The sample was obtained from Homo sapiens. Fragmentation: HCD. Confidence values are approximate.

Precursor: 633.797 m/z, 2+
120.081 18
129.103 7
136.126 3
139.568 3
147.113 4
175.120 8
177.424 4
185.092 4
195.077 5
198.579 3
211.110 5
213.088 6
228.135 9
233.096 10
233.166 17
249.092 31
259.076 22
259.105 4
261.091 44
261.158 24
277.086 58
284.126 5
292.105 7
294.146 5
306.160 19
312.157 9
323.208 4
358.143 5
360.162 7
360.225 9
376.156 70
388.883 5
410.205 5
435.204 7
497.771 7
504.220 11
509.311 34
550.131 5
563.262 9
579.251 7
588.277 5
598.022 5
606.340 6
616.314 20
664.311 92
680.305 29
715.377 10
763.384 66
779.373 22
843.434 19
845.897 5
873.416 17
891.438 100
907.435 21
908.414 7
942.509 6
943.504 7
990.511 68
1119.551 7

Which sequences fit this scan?
- M[Oxidation]EVQVTQEMR (prob. 99%)

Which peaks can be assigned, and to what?
y7 at 891.438; y5 at 664.311; b3 at 376.156; y8 at 990.511; y6 at 763.384; b2 at 277.086; int. EM at 261.091; a2 at 249.092; b2-H2O at 259.076; y2 at 306.160; b4 at 504.220; int. EM-CO at 233.096; b3-CH4SO at 312.157; y4 at 563.262; int. VQ at 228.135; y1 at 175.120; y3 at 435.204; y9 at 1119.551; b2-CH4SO at 213.088; b3-H2O at 358.143

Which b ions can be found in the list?
b2, b3 and b4.

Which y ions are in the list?
y1, y2, y3, y4, y5, y6, y7, y8 and y9.

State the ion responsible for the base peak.
The peak at m/z 891.438 is the ion y7, which here means the last 7 residues (QVTQEMR), charge 1+.

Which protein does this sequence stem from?
C-Jun-amino-terminal kinase-interacting protein 3 (MAPK8IP3, Q9UPT6), residues 317 to 326.